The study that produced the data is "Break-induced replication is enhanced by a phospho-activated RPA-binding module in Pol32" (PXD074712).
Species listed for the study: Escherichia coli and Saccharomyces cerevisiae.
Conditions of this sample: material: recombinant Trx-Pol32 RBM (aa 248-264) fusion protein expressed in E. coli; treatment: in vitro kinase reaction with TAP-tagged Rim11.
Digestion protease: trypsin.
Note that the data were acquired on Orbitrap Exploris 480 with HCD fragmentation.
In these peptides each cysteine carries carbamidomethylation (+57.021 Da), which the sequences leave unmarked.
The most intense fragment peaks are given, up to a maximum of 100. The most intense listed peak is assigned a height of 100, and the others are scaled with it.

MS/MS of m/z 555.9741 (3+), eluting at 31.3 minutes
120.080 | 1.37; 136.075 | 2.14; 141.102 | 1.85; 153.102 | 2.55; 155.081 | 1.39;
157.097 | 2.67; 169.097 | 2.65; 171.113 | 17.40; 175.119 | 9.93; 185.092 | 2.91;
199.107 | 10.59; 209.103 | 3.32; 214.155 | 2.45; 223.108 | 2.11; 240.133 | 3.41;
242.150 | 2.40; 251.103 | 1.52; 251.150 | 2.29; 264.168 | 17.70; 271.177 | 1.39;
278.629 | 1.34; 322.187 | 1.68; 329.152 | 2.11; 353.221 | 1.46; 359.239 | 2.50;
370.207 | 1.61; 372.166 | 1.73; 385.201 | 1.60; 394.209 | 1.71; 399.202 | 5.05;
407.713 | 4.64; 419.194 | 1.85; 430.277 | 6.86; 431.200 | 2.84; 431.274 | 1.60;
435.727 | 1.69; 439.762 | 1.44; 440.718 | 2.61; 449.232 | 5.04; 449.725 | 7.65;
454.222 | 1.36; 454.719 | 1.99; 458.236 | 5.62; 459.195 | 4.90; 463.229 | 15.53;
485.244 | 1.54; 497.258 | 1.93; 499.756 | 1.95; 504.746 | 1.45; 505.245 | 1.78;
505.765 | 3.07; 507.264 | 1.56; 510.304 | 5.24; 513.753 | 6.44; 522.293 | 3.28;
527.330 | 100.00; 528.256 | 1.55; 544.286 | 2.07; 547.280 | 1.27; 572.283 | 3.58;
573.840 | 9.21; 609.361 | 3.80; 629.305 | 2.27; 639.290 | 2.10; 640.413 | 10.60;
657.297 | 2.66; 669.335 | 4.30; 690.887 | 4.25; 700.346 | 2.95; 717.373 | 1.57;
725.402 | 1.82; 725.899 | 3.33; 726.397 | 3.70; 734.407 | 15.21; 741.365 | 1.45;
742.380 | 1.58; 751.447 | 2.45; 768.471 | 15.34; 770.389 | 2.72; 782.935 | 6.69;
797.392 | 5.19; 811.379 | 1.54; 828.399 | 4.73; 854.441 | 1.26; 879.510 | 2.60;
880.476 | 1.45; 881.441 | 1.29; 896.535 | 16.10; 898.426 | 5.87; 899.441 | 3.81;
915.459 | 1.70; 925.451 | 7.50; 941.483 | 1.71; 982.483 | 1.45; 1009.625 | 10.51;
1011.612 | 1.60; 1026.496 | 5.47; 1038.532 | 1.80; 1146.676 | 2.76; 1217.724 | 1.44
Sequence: TPSYAHLQQIPAAIR (very strong, 99%)
Formula: C75H120N22O21 | Monoisotopic mass: 1664.8998 Da | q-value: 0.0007 | Species: Escherichia coli | Order not fixed by the main ion series: A13-I14
Ions assigned: y5 (527.33) | y5(2+) (264.17) | a2 (171.11) | y8 (896.54) | y7 (768.47) | y13(2+) (734.41) | y6 (640.41) | b2 (199.11) | y9 (1009.63) | y1 (175.12) | y10(2+) (573.84) | b8(2+) (449.73) | y4 (430.28) | y14(2+) (782.94) | b9(2+) (513.75) | b9 (1026.50) | y5-NH3 (510.30) | SYAH internal (459.20) | PSYAHL internal (669.34) | y12(2+) (690.89) | y11(2+) (609.36) | y13-NH3(2+) 13C (726.40) | PAA internal (240.13) | y13-NH3(2+) (725.90) | AH internal (209.10) | y14(3+) (522.29) | PS internal (185.09) | y10 (1146.68) | b7 (770.39) | PS-CO internal (157.10) | b6 (657.30) | PA internal (169.10) | b8-H2O(2+) (440.72) | y8-NH3 (879.51) | y3 (359.24) | y7-NH3 (751.45) | LQ-CO internal (214.16) | LQ internal (242.15) | HL internal (251.15) | a6 (629.31) | immonium Y (136.08) | b6(2+) (329.15) | SY-CO internal (223.11) | b6-H2O (639.29) | PA-CO internal (141.10) | PSYA internal (419.19) | y13-H2O(2+) (725.40) | b9-NH3(2+) (505.25) | YAH internal (372.17) | AHL internal (322.19) | LQQ internal (370.21) | HLQQ internal (507.26) | SY internal (251.10) | IPAA internal (353.22) | b9-H2O(2+) (504.75) | y11 (1217.72) | y2-NH3 (271.18)